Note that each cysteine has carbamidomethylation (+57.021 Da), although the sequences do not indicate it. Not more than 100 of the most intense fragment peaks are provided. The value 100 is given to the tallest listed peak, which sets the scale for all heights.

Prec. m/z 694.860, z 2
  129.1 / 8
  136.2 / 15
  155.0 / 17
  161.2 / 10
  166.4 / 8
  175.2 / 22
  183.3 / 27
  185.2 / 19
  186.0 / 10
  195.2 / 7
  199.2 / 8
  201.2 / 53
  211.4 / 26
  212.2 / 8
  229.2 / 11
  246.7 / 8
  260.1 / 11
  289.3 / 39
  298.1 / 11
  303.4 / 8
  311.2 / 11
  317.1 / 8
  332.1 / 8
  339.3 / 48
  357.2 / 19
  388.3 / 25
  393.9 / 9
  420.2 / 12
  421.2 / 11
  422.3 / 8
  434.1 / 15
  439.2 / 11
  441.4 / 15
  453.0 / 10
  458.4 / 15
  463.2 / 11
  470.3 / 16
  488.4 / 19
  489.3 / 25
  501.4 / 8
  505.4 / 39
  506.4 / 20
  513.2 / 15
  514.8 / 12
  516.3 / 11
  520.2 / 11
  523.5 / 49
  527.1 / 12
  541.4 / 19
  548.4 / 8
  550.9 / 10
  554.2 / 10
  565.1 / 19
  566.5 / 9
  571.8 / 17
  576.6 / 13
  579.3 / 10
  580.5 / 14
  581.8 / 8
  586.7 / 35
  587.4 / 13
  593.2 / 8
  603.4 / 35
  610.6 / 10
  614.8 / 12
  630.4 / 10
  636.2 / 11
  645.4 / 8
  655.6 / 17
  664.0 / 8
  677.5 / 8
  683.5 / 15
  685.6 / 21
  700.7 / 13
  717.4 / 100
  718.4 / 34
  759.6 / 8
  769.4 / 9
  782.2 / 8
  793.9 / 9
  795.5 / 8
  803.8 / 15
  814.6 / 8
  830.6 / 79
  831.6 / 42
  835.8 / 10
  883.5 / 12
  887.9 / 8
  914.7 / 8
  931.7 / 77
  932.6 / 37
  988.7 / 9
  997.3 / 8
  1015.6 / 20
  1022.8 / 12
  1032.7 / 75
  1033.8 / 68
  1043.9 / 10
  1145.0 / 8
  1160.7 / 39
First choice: EVQTTINNTVNR - 0.99
Mods: none; Cleavages seen: 11 of 11; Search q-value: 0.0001; From protein: Uncharacterized protein (DR_1483, Q9RUA8); Organism: Deinococcus radiodurans; Observed mass: 1387.705 Da
Identified fragments:
y1	175.2
y2	289.3
y3	388.3
y4	489.3
y5	603.4
y6	717.4
y7	830.6
y8	931.7
y9	1032.7
y10	1160.7
y11^2+	630.4
b2	229.2
b3	357.2
b4	458.4
y9-NH3	1015.6
b2-NH3	212.2
b3-H2O	339.3
b5-H2O	541.4
b8-NH3	883.5
a2	201.2
y6 isotope	718.4
y7 isotope	831.6
y8 isotope	932.6

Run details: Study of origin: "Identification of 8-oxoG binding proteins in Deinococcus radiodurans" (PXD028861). Species sampled: Deinococcus radiodurans R1 = ATCC 13939 = DSM 20539. The study searches for proteins in Deinococcus radiodurans that preferentially bind RNA carrying the oxidative lesion 8-oxoG. Whole-cell lysates were pulled down with biotinylated RNA oligonucleotides carrying 8-oxoG or unmodified guanine, and the bound proteins were identified by LC-MS/MS and compared between the two baits. Conditions of this sample: strain: R1 (ATCC 13939); material: whole-cell lysate; genotype: wild type; treatment: 8-oxoG-modified RNA bait; medium: TGY; time: harvested at OD600 0.8; extract: RNA affinity pull-down eluate. The digesting enzyme was trypsin. Fragmentation: HCD. Fragment masses are of low resolution, good to about 0.5 m/z.